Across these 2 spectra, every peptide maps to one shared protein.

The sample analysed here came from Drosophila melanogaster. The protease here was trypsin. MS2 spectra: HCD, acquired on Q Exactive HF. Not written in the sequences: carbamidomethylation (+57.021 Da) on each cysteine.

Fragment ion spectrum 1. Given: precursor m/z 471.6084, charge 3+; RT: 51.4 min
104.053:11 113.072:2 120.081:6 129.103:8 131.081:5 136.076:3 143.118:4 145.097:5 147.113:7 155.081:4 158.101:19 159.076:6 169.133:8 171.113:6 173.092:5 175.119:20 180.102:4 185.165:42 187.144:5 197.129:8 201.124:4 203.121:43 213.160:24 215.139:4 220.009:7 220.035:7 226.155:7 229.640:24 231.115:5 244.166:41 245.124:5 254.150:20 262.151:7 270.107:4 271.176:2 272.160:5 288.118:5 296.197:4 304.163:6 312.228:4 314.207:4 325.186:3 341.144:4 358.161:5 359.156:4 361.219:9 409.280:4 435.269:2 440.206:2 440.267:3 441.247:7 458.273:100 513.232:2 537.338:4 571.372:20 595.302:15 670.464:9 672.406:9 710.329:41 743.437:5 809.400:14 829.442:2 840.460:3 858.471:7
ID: LVVATADATLPVSR [secure]
Assigned peaks:
ion	m/z
y1	175.119
a2	185.165
b2	213.160
y4++	229.640
y2-NH3	245.124
internal VAT-H2O	254.150
y2	262.151
internal TAD-H2O	270.107
internal VAT	272.160
internal TAD	288.118
b3	312.228
internal ATAD	359.156
y3	361.219
y4-NH3	441.247
y4	458.273
b6-H2O	537.338
y6	672.406
y7	743.437
y8-H2O	840.460
y8	858.471

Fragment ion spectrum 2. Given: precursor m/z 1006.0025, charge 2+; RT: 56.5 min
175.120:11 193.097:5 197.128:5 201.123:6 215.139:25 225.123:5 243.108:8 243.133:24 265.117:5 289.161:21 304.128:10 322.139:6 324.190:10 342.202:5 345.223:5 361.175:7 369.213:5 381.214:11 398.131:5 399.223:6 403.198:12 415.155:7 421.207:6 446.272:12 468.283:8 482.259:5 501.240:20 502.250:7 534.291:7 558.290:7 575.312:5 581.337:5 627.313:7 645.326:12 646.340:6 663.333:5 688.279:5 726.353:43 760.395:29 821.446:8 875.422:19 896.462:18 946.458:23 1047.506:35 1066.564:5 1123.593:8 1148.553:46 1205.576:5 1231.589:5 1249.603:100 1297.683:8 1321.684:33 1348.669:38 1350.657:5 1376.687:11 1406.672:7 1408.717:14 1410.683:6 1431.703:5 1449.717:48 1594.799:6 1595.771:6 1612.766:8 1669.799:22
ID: ELVGYTVTTTADNAETGLR [secure]
Assigned peaks:
ion	m/z
y1	175.120
internal TV	201.123
a2	215.139
b2-H2O	225.123
b2	243.133
internal YT	265.117
internal GYT-H2O	304.128
internal GYT	322.139
b3-H2O	324.190
b3	342.202
y3	345.223
b4-H2O	381.214
b4	399.223
internal VGYT	421.207
y4	446.272
y5-NH3	558.290
y5	575.312
b6-H2O	645.326
b6	663.333
y7	760.395
y8	875.422
y9	946.458
y10	1047.506
y11	1148.553
y12-H2O	1231.589
y12	1249.603
y13	1348.669
y14-H2O	1431.703
y14	1449.717
y15	1612.766
y16	1669.799

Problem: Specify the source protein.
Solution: AT02348p (UQCR-C2, Q9VV75).

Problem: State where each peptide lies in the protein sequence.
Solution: LVVATADATLPVSR (41-54), ELVGYTVTTTADNAETGLR (111-129).

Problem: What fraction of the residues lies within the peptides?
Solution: The covered part amounts to 33 of 440 residues (8%).